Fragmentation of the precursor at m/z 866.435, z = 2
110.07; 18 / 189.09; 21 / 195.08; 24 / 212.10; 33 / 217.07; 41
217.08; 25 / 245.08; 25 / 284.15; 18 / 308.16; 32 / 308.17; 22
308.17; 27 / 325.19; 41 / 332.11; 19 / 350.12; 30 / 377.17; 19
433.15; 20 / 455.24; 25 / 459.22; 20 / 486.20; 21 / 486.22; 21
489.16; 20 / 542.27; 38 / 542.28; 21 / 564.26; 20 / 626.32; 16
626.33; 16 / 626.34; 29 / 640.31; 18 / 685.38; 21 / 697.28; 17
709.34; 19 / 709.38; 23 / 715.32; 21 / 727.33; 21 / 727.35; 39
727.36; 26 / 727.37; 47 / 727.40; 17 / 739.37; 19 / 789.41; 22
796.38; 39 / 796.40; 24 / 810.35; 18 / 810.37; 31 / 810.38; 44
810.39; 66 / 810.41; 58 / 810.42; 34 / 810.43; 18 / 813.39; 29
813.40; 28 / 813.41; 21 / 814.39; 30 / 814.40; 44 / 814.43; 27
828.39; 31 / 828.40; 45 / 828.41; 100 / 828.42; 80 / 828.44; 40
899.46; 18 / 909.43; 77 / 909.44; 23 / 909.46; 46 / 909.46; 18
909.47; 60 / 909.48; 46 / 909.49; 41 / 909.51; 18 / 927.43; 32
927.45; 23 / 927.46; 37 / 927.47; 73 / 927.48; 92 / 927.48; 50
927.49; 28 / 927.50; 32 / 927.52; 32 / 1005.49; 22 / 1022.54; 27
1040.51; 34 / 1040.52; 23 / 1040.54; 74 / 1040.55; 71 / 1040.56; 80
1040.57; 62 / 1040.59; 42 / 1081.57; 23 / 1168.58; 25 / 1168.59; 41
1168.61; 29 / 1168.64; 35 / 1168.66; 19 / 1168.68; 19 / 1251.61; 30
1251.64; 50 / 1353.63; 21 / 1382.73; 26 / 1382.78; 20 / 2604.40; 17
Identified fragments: y3 +SED 350.12; y5 +TL 564.26; y9 1005.49; b3 +IGH 308.17; b5 +SF 542.27; b8 +GGA 727.35; b9 +T 828.40; b10 +V 927.47; b11 +I 1040.55; b12 +Q 1168.61; b14 +TL 1382.73; y2-H2O 245.08; y3-H2O 332.11; b8-H2O 709.34; b9-H2O 810.39; b10-H2O 909.46; b10-H2O++ 455.24; b11-H2O 1022.54; b13-H2O 1251.64; b13-H2O++ 626.33; a10 899.46; H immonium 110.07
Hits: {"IGHSFGGATVIQTLSED": "secure, 99%"}
Molecular formula: C75H118N20O27
Share of listed intensity explained: 23%
Bonds covered: 8 of 16
Measured neutral mass: 1730.855 Da

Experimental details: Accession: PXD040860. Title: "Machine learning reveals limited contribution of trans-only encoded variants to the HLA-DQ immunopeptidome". Sampled organism(s): Homo sapiens. Sample conditions: run type: fraction series; strain: IHW09043; material: HLA-homozygous B lymphoblastoid cells; medium: RPMI with 15% fetal bovine serum and sodium pyruvate; extract: HLA-DQ-bound peptides (SPVL3 antibody affinity eluate); fraction: RP-HPLC fraction 23. The samples were not digested with a protease. Source instrument: TripleTOF 5600.